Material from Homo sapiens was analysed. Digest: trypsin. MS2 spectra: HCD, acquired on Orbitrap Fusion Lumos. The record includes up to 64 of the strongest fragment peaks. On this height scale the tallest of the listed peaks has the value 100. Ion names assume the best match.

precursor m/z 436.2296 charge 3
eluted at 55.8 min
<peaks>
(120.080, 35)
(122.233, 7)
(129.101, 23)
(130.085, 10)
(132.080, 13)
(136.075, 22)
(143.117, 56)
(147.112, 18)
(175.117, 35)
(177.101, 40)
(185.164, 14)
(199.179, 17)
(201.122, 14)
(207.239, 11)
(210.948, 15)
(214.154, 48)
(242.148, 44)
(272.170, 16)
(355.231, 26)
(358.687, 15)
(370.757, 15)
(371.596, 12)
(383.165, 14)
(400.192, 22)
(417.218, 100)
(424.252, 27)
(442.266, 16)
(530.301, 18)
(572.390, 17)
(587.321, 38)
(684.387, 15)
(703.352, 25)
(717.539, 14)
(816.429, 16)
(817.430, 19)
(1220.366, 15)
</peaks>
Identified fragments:
y1	175.117
y3	417.218
y4	530.301
y5	587.321
b2	242.148
b3	355.231
b4	442.266
y3-17	400.192
b4-18	424.252
a2	214.154
int(LS)	201.122
immonium Y	136.075
Proposed peptide: (+57.02)-ALLSYDGLNQR 75%